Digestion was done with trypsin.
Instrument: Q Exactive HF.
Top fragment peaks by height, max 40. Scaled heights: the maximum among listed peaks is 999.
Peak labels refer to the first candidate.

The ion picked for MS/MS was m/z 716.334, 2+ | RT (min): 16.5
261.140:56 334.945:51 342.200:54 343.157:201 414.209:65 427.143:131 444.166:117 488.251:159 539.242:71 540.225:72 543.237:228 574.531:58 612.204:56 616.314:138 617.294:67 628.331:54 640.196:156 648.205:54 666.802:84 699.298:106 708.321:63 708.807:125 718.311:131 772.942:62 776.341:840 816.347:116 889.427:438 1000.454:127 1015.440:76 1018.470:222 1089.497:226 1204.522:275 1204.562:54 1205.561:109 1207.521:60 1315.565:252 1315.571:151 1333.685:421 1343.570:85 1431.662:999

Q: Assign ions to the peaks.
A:
y4+: 488.251
y5+: 616.314
y6+: 776.341
y7+: 889.427
y8+: 1018.470
y9+: 1089.497
y10+: 1204.522
y11++: 666.802
b3+: 343.157
b5+: 543.237
b7+: 816.347
b9+: 1015.440
y8-H2O+: 1000.454
y11-NH3+: 1315.571
int(QDAE): 444.166

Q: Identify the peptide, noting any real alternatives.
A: VQDAELC[+57.0215]QAQNR
Confidence: very high